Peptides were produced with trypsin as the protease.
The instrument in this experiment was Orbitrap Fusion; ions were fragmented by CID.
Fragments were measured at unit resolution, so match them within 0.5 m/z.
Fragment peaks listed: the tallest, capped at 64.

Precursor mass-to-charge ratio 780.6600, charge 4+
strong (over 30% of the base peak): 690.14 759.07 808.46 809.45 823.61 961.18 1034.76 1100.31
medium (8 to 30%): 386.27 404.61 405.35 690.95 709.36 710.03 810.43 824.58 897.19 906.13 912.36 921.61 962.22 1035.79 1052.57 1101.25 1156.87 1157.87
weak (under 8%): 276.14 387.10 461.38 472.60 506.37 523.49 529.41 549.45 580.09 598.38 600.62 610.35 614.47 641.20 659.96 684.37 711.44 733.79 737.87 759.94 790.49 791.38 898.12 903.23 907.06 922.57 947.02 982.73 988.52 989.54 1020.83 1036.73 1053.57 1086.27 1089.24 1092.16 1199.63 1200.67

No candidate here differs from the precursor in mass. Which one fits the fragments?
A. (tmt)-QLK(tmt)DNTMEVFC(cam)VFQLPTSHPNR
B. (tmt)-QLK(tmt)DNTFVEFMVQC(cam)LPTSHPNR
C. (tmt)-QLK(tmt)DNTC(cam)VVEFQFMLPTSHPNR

(tmt)-QLK(tmt)DNTC(cam)VVEFQFMLPTSHPNR, candidate C.

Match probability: 0.99
Matched peaks: y3 at 386.27 | y4 at 523.49 | y5 at 610.35 | y6 at 711.44 | y7 at 808.46 | y7^2 at 404.61 | y8 at 921.61 | y8^2 at 461.38 | y9 at 1052.57 | y10 at 1199.63 | y12^2 at 737.87 | y18^2 at 1089.24 | b7^2 at 659.96 | b8^2 at 709.36 | b9^2 at 759.07 | b10^2 at 823.61 | b11^2 at 897.19 | b12^2 at 961.18 | b13^2 at 1034.76 | b14^2 at 1100.31 | b15^2 at 1156.87 | b19^3 at 912.36 | y4-NH3 at 506.37 | y7-H2O at 790.49 | y7-NH3 at 791.38 | y3 isotope at 387.10 | y7 isotope at 809.45 | y8 isotope at 922.57 | y9 isotope at 1053.57 | y10 isotope at 1200.67